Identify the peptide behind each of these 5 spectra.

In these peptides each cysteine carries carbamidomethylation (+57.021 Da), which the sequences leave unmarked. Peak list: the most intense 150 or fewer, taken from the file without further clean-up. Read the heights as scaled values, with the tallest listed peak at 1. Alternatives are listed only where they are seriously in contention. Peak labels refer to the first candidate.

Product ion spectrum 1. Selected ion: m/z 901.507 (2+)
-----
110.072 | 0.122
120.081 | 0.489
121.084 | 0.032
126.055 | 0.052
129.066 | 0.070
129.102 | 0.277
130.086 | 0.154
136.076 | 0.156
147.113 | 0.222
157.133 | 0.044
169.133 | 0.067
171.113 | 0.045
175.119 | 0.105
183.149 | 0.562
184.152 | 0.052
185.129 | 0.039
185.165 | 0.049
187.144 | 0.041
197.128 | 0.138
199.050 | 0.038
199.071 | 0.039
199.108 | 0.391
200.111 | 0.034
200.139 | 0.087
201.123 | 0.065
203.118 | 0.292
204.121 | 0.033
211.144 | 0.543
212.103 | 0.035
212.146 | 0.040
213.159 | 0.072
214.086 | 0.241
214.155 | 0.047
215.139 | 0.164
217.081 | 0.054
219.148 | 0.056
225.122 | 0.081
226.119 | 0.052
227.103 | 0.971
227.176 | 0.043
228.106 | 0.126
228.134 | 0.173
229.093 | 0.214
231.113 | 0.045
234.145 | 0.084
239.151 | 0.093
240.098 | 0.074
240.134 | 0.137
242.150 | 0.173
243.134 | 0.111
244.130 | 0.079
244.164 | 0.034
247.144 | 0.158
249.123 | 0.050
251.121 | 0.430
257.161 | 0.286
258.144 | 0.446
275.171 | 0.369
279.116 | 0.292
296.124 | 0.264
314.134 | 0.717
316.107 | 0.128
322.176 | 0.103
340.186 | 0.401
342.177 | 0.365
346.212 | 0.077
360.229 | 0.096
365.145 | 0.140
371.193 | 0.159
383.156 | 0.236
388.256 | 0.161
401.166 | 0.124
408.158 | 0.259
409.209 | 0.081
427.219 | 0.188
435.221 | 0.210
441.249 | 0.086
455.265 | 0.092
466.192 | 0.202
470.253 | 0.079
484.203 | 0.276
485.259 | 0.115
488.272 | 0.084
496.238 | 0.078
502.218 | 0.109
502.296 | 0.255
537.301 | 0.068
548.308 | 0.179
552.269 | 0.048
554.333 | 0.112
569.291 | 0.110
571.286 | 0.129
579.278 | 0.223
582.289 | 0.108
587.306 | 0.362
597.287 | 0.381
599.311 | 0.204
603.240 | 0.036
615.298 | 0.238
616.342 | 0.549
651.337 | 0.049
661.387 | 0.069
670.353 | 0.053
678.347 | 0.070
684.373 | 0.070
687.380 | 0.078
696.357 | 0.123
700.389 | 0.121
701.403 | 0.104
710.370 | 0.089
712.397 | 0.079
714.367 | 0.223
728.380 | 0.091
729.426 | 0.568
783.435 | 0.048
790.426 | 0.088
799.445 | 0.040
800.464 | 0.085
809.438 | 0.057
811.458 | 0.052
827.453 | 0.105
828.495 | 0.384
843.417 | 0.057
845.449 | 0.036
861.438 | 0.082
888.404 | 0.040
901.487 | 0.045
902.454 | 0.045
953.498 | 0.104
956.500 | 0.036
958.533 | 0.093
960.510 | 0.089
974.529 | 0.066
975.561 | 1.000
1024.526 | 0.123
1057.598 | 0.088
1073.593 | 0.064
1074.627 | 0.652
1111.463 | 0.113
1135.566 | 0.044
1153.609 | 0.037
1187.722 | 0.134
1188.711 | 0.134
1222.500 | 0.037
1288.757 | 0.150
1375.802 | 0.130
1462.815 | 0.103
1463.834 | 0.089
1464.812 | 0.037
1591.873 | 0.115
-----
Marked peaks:
- 147.113: y1
- 275.171: y2
- 388.256: y3
- 502.296: y4
- 616.342: y5
- 729.426: y6
- 828.495: y7
- 975.561: y8
- 1074.627: y9
- 1187.722: y10
- 1288.757: y11
- 1375.802: y12
- 1462.815: y13
- 1591.873: y14
- 211.144: b2
- 340.186: b3
- 427.219: b4
- 615.298: b6
- 728.380: b7
- 827.453: b8
- 974.529: b9
- 1073.593: b10
- 129.102: y1-H2O
- 130.086: y1-NH3
- 257.161: y2-H2O
- 258.144: y2-NH3
- 599.311: y5-NH3
- 712.397: y6-NH3
- 811.458: y7-NH3
- 958.533: y8-NH3
- 1057.598: y9-NH3
- 322.176: b3-H2O
- 409.209: b4-H2O
- 496.238: b5-H2O
- 597.287: b6-H2O
- 710.370: b7-H2O
- 809.438: b8-H2O
- 956.500: b9-H2O
- 183.149: a2
- 587.306: a6
- 700.389: a7
- 185.165: internal-LV-CO
- 187.144: internal-TL-CO
- 197.128: internal-TL-H2O
- 199.071: internal-ES-H2O
- 199.108: internal-PE-CO
- 200.139: internal-IN-CO
- 213.159: internal-LV
- 214.155: internal-IQ-CO
- 215.139: internal-TL
- 217.081: internal-ES
- 219.148: internal-VF-CO
- 227.103: internal-PE
- 228.134: internal-IN
- 229.093: internal-NN
- 242.150: internal-IQ
- 247.144: internal-VF
- 296.124: internal-PES-H2O
- 314.134: internal-PES
- 342.177: internal-INN
- 346.212: internal-VFV
- 360.229: internal-LVF
- 401.166: internal-PESS
- 441.249: internal-VINN
- 502.218: internal-PESST
- 120.081: imm(F)
- 121.084: imm(F) M+1
- 184.152: a2 M+1
- 200.111: internal-PE-CO M+1
- 212.146: b2 M+1
- 228.106: internal-PE M+1
Peptide call: LPESSTLVFVINNIQK (confident, 99%)
Modified residues: none
Chemical formula: C82H136N20O25
Observed mass: 1800.999 Da
Order not shown by the fragments: L1-P2

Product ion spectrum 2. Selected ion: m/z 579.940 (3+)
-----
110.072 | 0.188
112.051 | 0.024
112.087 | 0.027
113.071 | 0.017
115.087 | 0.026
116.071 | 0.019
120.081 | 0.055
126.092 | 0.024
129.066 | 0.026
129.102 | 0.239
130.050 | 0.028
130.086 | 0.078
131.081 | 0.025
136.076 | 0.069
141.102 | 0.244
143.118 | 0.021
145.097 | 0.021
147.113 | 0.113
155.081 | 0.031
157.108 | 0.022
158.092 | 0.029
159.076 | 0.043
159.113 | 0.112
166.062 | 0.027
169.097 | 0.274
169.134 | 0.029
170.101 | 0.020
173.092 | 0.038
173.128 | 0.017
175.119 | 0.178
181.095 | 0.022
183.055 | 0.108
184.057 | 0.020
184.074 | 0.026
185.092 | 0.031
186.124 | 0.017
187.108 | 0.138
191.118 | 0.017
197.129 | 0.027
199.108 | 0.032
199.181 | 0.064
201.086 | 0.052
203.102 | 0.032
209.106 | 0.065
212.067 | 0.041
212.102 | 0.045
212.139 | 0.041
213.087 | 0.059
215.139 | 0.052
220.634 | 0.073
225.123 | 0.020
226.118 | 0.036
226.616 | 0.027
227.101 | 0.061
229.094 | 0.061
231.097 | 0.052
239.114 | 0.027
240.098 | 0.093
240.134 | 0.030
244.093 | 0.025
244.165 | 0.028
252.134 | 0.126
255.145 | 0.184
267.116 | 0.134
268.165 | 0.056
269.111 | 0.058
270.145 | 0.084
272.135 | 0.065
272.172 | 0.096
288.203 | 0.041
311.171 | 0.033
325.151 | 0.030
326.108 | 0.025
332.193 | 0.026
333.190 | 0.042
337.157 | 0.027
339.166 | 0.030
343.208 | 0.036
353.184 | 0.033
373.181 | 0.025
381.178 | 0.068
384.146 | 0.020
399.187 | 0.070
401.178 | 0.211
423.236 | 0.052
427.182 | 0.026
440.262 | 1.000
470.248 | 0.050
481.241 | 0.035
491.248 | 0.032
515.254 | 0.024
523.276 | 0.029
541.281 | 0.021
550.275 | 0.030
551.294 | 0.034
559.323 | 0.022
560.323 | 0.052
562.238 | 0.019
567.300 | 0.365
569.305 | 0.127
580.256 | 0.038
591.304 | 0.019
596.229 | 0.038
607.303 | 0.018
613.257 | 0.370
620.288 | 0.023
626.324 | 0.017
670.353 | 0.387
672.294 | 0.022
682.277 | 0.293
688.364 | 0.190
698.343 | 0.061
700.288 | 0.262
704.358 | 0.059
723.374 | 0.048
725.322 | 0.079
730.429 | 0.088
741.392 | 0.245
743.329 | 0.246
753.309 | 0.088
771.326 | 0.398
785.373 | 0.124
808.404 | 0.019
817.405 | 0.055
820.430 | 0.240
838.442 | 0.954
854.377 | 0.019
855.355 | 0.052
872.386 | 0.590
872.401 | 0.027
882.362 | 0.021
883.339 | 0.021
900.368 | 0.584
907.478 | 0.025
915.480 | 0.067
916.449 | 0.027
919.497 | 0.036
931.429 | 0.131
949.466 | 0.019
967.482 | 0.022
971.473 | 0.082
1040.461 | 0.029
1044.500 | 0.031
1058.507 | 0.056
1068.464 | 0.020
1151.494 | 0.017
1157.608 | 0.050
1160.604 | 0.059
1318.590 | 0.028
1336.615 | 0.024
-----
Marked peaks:
- 175.119: y1
- 272.172: y2
- 343.208: y3
- 440.262: y4
- 220.634: y4++
- 569.305: y5
- 670.353: y6
- 741.392: y7
- 838.442: y8
- 967.482: y9
- 272.135: b2
- 401.178: b3
- 613.257: b5
- 700.288: b6
- 771.326: b7
- 900.368: b8
- 1068.464: b10
- 157.108: y1-H2O
- 158.092: y1-NH3
- 255.145: y2-NH3
- 423.236: y4-NH3
- 551.294: y5-H2O
- 723.374: y7-H2O
- 820.430: y8-H2O
- 949.466: y9-H2O
- 596.229: b5-NH3
- 682.277: b6-H2O
- 753.309: b7-H2O
- 882.362: b8-H2O
- 883.339: b8-NH3
- 1151.494: b11-H2O
- 373.181: a3
- 672.294: a6
- 743.329: a7
- 1040.461: a10
- 131.081: internal-SA-CO
- 141.102: internal-PA-CO
- 145.097: internal-AT-CO
- 155.081: internal-AT-H2O
- 159.076: internal-SA
- 169.097: internal-PA
- 173.092: internal-AT
- 185.092: internal-PD-CO
- 199.108: internal-EP-CO
- 201.086: internal-AE
- 203.102: internal-TE-CO
- 213.087: internal-PD
- 227.101: internal-EP
- 231.097: internal-TE
- 252.134: internal-PAT-H2O
- 270.145: internal-PAT
- 399.187: internal-EPAT
- 112.087: imm(R-NH3)
- 170.101: internal-PA M+1
Peptide call: RDEPDSAEPATEPAPR (confident, 99%)
Modified residues: none
Chemical formula: C71H112N22O29
Observed mass: 1736.798 Da
Order not shown by the fragments: R1-D2, P4-D5

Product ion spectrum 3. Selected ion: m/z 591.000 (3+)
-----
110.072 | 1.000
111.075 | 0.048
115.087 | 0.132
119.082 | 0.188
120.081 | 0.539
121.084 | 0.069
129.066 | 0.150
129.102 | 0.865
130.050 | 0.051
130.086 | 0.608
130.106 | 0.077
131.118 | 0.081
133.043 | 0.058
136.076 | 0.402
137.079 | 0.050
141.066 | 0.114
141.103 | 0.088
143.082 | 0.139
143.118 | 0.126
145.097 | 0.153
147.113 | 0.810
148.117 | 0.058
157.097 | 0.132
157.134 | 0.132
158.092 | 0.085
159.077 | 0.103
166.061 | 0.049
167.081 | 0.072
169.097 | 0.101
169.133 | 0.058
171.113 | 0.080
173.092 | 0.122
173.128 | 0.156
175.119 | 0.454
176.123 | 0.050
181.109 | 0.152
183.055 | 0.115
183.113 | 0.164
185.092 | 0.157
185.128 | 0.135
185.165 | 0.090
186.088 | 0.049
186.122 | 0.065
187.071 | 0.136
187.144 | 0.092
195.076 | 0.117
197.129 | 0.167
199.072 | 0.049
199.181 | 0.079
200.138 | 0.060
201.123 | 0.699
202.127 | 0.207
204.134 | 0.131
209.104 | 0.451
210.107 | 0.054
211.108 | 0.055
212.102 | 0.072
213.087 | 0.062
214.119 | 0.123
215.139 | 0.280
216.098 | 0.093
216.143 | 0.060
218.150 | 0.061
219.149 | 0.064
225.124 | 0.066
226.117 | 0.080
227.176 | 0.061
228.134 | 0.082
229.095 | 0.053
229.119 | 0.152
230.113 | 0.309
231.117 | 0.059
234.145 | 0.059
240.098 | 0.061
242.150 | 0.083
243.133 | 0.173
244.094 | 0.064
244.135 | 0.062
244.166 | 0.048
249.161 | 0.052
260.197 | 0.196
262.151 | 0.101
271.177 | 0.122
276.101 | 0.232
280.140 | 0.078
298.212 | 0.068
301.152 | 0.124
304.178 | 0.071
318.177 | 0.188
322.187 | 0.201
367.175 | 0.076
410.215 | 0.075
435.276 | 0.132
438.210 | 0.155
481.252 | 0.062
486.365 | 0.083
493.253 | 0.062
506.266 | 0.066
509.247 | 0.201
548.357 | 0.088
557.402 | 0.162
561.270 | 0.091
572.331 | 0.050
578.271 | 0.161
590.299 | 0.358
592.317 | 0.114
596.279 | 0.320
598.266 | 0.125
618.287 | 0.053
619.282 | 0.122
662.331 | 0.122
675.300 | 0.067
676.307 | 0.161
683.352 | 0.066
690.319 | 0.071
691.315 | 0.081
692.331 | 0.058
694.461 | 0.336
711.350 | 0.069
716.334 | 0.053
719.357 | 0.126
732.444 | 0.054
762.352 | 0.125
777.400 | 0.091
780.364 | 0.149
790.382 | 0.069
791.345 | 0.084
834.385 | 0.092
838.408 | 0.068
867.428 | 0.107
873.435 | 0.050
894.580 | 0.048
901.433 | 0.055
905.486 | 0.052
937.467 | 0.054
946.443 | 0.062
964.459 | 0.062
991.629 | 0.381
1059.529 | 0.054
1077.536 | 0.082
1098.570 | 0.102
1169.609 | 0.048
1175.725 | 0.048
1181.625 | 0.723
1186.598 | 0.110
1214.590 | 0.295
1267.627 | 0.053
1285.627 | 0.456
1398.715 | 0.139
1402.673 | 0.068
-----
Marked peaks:
- 147.113: y1
- 260.197: y2
- 187.144: y3++
- 486.365: y4
- 557.402: y5
- 694.461: y6
- 894.580: y8
- 991.629: y9
- 1175.725: y11
- 230.113: b2
- 301.152: b3
- 438.210: b4
- 509.247: b5
- 596.279: b6
- 780.364: b8
- 1077.536: b11
- 1214.590: b12
- 1285.627: b13
- 1398.715: b14
- 129.102: y1-H2O
- 130.086: y1-NH3
- 212.102: b2-H2O
- 213.087: b2-NH3
- 578.271: b6-H2O
- 676.307: b7-NH3
- 762.352: b8-H2O
- 946.443: b10-H2O
- 1059.529: b11-H2O
- 1267.627: b13-H2O
- 410.215: a4
- 481.252: a5
- 1186.598: a12
- 280.140: internal-AHA
- 298.212: internal-ALL
- 322.187: internal-LHA
- 367.175: internal-AHAS
- 110.072: imm(H)
- 111.075: imm(H) M+1
- 130.106: y1-H2O M+1
- 148.117: y1 M+1
- 231.117: b2 M+1
Peptide call: TQAHASPSPSLHALLLK (confident, 99%)
Modified residues: none
Chemical formula: C79H131N23O23
Observed mass: 1769.978 Da
Order not shown by the fragments: T1-Q2, P7-S8, S10-L11

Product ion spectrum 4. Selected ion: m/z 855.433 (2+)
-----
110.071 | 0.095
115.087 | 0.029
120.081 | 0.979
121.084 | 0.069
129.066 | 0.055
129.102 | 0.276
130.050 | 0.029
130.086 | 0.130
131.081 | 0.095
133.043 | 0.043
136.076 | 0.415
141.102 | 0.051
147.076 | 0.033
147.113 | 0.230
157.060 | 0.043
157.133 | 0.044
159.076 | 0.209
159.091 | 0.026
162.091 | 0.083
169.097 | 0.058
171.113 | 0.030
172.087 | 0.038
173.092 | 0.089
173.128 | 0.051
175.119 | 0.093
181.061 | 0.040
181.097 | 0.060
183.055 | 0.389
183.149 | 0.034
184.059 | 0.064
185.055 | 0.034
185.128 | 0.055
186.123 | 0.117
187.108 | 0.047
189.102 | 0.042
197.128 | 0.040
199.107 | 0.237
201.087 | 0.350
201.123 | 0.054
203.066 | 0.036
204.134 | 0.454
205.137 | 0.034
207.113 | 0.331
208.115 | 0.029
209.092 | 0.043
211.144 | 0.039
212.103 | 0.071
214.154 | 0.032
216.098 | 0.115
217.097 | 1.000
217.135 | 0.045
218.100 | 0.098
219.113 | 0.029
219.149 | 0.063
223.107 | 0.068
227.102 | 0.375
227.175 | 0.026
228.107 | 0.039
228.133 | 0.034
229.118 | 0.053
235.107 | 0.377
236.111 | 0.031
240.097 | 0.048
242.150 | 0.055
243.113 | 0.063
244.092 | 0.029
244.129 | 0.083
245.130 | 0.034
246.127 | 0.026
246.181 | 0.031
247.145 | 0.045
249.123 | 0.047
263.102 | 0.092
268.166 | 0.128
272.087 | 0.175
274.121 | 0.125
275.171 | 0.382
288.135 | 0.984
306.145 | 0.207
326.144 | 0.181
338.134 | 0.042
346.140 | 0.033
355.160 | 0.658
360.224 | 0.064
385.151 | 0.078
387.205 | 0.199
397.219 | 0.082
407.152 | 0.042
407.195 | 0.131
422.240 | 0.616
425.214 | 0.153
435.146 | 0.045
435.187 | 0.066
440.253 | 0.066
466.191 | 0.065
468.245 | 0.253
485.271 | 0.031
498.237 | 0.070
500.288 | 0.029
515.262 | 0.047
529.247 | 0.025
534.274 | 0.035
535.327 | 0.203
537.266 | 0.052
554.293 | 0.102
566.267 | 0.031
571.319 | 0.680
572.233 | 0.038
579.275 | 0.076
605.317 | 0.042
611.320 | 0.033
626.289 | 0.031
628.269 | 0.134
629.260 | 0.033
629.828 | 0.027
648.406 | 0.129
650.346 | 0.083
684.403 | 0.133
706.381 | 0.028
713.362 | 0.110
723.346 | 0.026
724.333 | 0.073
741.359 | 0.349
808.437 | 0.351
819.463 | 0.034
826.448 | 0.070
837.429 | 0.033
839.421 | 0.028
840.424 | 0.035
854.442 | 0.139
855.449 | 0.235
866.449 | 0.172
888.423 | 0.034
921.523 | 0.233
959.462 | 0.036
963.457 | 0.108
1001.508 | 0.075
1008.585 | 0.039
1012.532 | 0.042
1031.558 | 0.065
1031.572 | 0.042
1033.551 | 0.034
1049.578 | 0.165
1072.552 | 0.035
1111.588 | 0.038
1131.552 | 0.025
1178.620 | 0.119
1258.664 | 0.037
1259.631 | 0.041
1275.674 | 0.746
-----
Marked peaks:
- 147.113: y1
- 204.134: y2
- 275.171: y3
- 422.240: y4
- 535.327: y5
- 648.406: y6
- 808.437: y7
- 921.523: y8
- 1049.578: y9
- 1178.620: y10
- 1275.674: y11
- 235.107: b2
- 306.145: b3
- 435.187: b4
- 129.102: y1-H2O
- 130.086: y1-NH3
- 186.123: y2-H2O
- 187.108: y2-NH3
- 629.828: y11-NH3++
- 217.097: b2-H2O
- 288.135: b3-H2O
- 207.113: a2
- 407.195: a4
- 129.066: internal-AG
- 131.081: internal-SA-CO
- 159.076: internal-SA
- 173.092: internal-AE-CO
- 199.107: internal-EP-CO
- 201.087: internal-AE
- 209.092: internal-EP-H2O
- 214.154: internal-QL-CO
- 219.113: internal-FA
- 227.102: internal-EP
- 227.175: internal-LI
- 242.150: internal-QL
- 246.127: internal-LC-CO
- 274.121: internal-LC
- 355.160: internal-PEQ
- 387.205: internal-LCL
- 468.245: internal-PEQL
- 500.288: internal-LCLI
- 515.262: internal-QLCL
- 534.274: internal-CLIF
- 741.359: internal-PEQLCL
- 120.081: imm(F)
- 133.043: imm(C(cam))
- 121.084: imm(F) M+1
- 205.137: y2 M+1
- 208.115: a2 M+1
- 218.100: b2-H2O M+1
- 228.107: internal-EP M+1
- 236.111: b2 M+1
Peptide call: FSAEPEQLCLIFAGK (confident, 99%)
Modified residues: only the fixed ones
Chemical formula: C78H120N18O23S
Observed mass: 1708.851 Da
Order not shown by the fragments: F1-S2

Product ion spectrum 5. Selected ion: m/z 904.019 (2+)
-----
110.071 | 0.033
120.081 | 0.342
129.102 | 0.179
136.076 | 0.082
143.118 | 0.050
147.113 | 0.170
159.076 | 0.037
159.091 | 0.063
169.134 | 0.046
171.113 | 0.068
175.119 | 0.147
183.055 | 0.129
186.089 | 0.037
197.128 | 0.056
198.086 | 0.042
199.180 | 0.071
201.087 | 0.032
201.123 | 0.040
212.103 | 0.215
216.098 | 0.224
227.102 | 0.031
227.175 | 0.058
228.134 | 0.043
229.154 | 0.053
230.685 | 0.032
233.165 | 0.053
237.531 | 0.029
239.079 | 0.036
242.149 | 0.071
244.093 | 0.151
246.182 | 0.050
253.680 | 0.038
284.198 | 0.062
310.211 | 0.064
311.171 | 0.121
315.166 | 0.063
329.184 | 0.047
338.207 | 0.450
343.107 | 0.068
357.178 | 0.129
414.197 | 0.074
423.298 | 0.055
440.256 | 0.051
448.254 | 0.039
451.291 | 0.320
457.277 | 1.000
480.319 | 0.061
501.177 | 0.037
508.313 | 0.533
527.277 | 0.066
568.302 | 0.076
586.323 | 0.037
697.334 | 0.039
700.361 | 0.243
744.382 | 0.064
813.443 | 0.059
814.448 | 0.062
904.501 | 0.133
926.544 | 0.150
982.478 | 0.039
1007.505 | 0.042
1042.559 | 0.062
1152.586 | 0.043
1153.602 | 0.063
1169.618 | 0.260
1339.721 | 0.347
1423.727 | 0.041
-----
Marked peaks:
- 147.113: y1
- 246.182: y2
- 457.277: y4
- 586.323: y5
- 700.361: y6
- 813.443: y7
- 1169.618: y10
- 1339.721: y12
- 242.149: b2
- 129.102: y1-H2O
- 229.154: y2-NH3
- 440.256: y4-NH3
- 568.302: y5-H2O
- 1152.586: y10-NH3
- 338.207: b3-NH3
- 451.291: b4-NH3
- 508.313: b5-NH3
- 143.118: internal-LG-CO
- 171.113: internal-LG
- 199.180: internal-IL-CO
- 212.103: internal-PN
- 216.098: internal-QD-CO
- 227.102: internal-EP
- 227.175: internal-IL
- 228.134: internal-LN
- 244.093: internal-QD
- 284.198: internal-LLG
- 311.171: internal-PNV
- 357.178: internal-IQD
- 414.197: internal-GIQD
- 814.448: y7 M+1
Peptide call: QILLGIQDLLNEPNVK (confident, 99%)
Modified residues: none
Chemical formula: C81H139N21O25
Organism: Spodoptera frugiperda
Observed mass: 1806.023 Da
Order not shown by the fragments: Q1-I2, G5-I6, Q7-L9, P13-N14

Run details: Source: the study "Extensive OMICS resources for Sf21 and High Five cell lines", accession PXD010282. Organisms in this study: Spodoptera frugiperda and Trichoplusia ni. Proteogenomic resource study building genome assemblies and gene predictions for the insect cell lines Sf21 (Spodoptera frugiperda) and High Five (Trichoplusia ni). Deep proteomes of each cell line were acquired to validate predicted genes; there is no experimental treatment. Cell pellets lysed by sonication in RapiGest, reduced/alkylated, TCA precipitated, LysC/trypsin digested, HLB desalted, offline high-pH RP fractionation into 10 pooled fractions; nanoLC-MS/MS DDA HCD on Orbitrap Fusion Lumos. The proteins had been digested by trypsin. Peaks come from MaxQuant's processed lists, in which most multiply charged fragments are given as 1+.